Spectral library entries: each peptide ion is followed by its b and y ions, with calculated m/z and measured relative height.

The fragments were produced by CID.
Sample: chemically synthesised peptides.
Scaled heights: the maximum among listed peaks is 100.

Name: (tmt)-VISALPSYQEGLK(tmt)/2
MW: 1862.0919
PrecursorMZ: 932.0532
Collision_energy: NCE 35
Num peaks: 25
329.24 10 b1+
376.28 8 y1+
442.32 11 b2+
489.36 2 y2+
529.35 17 b3+
546.38 13 y3+
575.82 1 y8++
600.39 41 b4+
675.42 5 y4+
713.48 61 b5+
803.48 4 y5+
810.53 1 b6+
897.56 2 b7+
966.55 3 y6+
1053.58 4 y7+
1060.62 2 b8+
1150.63 100 y8+
1188.68 3 b9+
1263.71 14 y9+
1317.73 6 b10+
1334.75 7 y10+
1374.75 1 b11+
1421.78 14 y11+
1487.83 4 b12+
1534.87 9 y12+

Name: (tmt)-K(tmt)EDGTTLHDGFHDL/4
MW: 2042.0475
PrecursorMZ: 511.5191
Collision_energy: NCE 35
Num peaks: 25
247.13 14 y2+
358.74 7 b2++
384.19 7 y3+
416.25 25 b3++
420.69 43 y7++
443.20 54 y12+++
444.76 4 b4++
447.59 50 b8+++
485.93 75 b9+++
495.29 11 b5++
504.94 14 b10+++
545.81 75 b6++
553.96 54 b11+++
588.28 43 y5+
599.65 39 b12+++
602.35 100 b7++
606.79 11 y11++
637.99 57 b13+++
670.88 4 b8++
703.30 43 y6+
728.82 14 y13++
756.91 7 b10++
830.44 29 b11++
831.50 7 b3+
840.36 14 y7+

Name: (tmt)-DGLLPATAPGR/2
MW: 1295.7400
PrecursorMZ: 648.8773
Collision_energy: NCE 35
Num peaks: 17
329.19 11 y3+
345.20 26 b1+
400.23 6 y4+
402.22 15 b2+
501.28 5 y5+
515.30 65 b3+
572.32 4 y6+
628.39 96 b4+
669.37 100 y7+
725.44 3 b5+
782.45 30 y8+
796.48 10 b6+
895.54 8 y9+
897.52 15 b7+
952.56 45 y10+
968.56 29 b8+
1122.64 6 b10+

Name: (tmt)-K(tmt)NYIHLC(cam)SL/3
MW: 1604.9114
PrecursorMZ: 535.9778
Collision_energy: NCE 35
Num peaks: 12
219.13 4 y2+
379.16 14 y3+
432.77 38 b3++
489.31 28 b4++
492.25 44 y4+
510.25 1 y8++
557.84 100 b5++
614.38 99 b6++
629.31 4 y5+
694.40 23 b7++
737.92 5 b8++
977.62 3 b4+

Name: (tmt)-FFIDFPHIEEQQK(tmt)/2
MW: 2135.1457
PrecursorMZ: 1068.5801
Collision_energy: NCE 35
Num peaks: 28
376.28 5 y1+
377.24 9 b1+
504.33 4 y2+
524.31 16 b2+
570.81 1 y7++
619.34 2 y8++
632.39 8 y3+
637.39 11 b3+
692.87 2 y9++
752.42 100 b4+
761.44 11 y4+
880.46 5 y12++
890.48 20 y5+
899.49 30 b5+
996.54 4 b6+
1003.56 11 y6+
1133.60 8 b7+
1140.62 17 y7+
1237.67 54 y8+
1246.68 6 b8+
1375.72 4 b9+
1384.74 46 y9+
1499.77 11 y10+
1504.77 3 b10+
1612.85 4 y11+
1632.83 2 b11+
1759.92 3 y12+
1760.88 7 b12+

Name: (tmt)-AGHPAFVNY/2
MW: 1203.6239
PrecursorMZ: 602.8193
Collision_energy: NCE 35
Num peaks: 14
296.12 10 y2+
296.67 5 b4++
332.19 35 b5++
358.23 2 b2+
395.19 4 y3+
405.73 100 b6++
455.26 68 b7++
495.29 62 b3+
512.28 77 b8++
542.26 7 y4+
663.38 24 b5+
710.35 31 y6+
810.45 19 b6+
909.51 21 b7+

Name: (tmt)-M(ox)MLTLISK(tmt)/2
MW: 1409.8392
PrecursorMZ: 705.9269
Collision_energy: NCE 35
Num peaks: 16
345.24 5 y4++
376.28 90 y1+
377.21 34 b1+
452.31 2 y6++
463.31 100 y2+
508.25 18 b2+
576.39 71 y3+
621.33 48 b3+
689.48 62 y4+
722.38 27 b4+
790.52 77 y5+
835.46 38 b5+
903.61 42 y6+
948.55 41 b6+
1034.65 65 y7+
1035.58 42 b7+

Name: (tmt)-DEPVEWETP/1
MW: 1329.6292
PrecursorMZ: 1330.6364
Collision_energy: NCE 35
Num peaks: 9
474.24 17 b2+
571.29 5 b3+
670.36 18 b4+
799.40 60 b5+
857.40 2 y7+
985.48 38 b6+
986.45 4 y8+
1114.53 96 b7+
1215.57 100 b8+